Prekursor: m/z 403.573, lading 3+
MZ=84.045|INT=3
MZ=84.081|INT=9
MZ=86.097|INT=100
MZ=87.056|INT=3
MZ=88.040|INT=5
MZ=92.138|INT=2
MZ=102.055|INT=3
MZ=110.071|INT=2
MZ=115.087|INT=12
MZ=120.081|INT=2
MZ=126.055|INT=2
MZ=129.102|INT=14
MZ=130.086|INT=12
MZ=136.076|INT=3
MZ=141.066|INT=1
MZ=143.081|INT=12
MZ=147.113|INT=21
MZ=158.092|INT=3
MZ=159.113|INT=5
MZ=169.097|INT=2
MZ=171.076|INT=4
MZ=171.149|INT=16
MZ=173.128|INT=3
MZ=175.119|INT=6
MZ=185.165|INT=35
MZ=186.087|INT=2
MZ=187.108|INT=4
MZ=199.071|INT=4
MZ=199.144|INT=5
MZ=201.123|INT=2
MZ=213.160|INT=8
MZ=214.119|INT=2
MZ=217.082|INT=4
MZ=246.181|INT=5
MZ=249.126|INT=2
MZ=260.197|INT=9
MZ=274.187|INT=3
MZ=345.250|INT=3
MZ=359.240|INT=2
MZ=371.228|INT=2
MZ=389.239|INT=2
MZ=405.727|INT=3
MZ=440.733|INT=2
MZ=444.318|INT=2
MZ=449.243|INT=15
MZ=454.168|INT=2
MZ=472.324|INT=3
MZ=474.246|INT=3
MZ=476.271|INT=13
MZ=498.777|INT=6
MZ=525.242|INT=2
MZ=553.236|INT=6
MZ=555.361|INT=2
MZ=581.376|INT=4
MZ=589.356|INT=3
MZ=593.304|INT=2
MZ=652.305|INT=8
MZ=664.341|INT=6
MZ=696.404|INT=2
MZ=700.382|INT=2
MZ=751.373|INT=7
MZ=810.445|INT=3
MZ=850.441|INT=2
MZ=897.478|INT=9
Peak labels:
y1 +K	147.113
y2 +V	246.181
y3 +V	345.250
y3²⁺	173.128
y4 +V	444.318
y5 +H	581.376
y6 +D	696.404
y7 +N	810.445
y7²⁺	405.727
y8 +S	897.478
y8²⁺	449.243
y9²⁺ +V	498.777
b2 +IV	213.160
y1-H2O	129.102
y1-NH3	130.086
y8-NH3²⁺	440.733
a2	185.165
VS-CO internal	159.113
VS-H2O internal	169.097
VV-CO internal	171.149
VS internal	187.108
VV internal	199.144
SNDH internal	454.168
K-NH3 immonium	84.081
L/I immonium	86.097
N immonium	87.056
D immonium	88.040
H immonium	110.071
Best hit: IVVSNDHVVVK
Estimated confidence: confident
Mods: none
Chemical formula: C54H93N15O16
Monoisotopic mass: 1207.6925 Da
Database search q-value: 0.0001
Protein match: Large ribosomal subunit protein uL10 (rpl10, O27717)
Residues: 151-161
Organism: Methanothermobacter thermautotrophicus
Neutral mass: 1207.697 Da

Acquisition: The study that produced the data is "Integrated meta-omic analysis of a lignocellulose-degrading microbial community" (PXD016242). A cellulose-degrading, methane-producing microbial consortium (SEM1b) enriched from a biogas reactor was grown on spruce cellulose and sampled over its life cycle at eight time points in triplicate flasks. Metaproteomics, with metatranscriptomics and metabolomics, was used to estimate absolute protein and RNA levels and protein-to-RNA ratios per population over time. Sample details: organism: SEM1b microbial consortium (Ruminiclostridium thermocellum, Coprothermobacter proteolyticus, Methanothermobacter thermautotrophicus and others); material: cells from culture; medium: spruce cellulose medium; time: 23 h. Cleaved with trypsin. Instrument: Q Exactive, HCD.